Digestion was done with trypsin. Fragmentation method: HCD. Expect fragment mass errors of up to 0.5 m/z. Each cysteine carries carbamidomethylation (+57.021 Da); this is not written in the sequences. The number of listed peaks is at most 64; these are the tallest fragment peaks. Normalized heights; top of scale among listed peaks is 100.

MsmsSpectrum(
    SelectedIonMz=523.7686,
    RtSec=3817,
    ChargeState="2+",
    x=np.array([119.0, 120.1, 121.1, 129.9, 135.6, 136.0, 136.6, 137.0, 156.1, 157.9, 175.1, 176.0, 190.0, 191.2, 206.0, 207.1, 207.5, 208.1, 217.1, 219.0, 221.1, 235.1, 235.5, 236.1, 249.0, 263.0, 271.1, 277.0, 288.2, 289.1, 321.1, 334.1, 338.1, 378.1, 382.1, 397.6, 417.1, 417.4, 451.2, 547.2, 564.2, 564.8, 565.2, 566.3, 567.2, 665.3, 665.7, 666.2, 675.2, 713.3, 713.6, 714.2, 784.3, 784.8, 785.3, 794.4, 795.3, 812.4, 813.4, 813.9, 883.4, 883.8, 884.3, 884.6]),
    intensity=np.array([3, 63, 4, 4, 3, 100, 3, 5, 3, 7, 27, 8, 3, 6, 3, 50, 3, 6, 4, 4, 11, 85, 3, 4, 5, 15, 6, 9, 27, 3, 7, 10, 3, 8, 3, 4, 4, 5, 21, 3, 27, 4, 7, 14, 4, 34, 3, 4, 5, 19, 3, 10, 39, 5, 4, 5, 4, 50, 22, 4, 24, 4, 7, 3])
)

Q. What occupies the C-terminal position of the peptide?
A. R, that is, arginine.

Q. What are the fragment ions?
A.
120.1,imm(F)
175.1,y1
207.1,a2
217.1,b2-H2O
235.1,b2
271.1,y2-NH3
288.2,y2
382.1,b3
547.2,y4-NH3
564.2,y4
665.3,y5
794.4,y6-H2O
812.4,y6
813.4,y6 iso1
883.4,y7

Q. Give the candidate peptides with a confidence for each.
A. YAFTFELR [confident, 99%]

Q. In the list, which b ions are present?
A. b2 and b3.

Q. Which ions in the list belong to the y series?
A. y1, y2, y4, y5, y6 and y7.

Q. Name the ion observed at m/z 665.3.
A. At m/z 665.3 the ion is y5, which denotes the last 5 residues (TFELR), charge 1+.